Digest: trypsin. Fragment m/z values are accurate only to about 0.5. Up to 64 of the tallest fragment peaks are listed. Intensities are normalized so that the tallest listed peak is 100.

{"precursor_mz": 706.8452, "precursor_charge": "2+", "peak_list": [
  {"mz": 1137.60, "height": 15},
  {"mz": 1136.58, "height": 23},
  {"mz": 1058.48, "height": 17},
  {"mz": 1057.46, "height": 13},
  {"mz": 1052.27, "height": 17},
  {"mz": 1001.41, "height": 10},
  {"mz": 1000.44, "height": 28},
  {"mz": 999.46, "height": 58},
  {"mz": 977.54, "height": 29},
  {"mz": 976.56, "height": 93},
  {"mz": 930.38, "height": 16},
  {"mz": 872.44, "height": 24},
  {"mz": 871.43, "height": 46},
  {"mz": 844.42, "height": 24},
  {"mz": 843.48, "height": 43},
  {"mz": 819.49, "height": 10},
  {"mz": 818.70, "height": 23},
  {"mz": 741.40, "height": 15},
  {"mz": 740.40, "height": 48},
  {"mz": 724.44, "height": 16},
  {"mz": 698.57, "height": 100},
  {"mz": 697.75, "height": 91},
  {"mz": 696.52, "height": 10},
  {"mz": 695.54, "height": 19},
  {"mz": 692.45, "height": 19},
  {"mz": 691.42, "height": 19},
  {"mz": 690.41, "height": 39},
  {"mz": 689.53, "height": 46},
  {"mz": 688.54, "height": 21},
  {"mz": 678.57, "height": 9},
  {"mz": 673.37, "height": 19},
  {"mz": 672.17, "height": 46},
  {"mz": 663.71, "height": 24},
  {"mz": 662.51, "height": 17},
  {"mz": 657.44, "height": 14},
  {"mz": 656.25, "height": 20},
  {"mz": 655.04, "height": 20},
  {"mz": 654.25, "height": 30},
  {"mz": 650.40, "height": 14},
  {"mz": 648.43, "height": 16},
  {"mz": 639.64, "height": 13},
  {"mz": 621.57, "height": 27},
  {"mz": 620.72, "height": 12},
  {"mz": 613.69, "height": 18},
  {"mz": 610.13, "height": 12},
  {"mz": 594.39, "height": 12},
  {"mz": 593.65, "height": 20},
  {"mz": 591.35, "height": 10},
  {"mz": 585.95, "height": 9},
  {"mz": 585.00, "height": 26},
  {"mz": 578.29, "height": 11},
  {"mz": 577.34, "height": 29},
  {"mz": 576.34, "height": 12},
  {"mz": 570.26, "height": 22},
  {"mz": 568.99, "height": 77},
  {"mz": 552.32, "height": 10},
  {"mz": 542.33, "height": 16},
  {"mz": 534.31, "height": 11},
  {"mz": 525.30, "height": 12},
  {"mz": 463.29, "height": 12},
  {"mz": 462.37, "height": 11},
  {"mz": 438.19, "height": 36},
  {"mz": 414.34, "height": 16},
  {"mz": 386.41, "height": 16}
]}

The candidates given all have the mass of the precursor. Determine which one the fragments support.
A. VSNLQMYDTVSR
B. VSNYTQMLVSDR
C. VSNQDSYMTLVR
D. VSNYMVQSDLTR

A
Series b and y, matched ions: 11 for A, 2 for B, 2 for C and 5 for D.

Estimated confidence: confident
Annotation: 697.75 p-H2O++; 999.46 y8; 740.40 y6; 871.43 y7; 577.34 y5; 1000.44 y8 13C; 872.44 y7 13C; 542.33 b5; 414.34 b4; 741.40 y6 13C; 525.30 b5-NH3; 462.37 y4; 578.29 y5 13C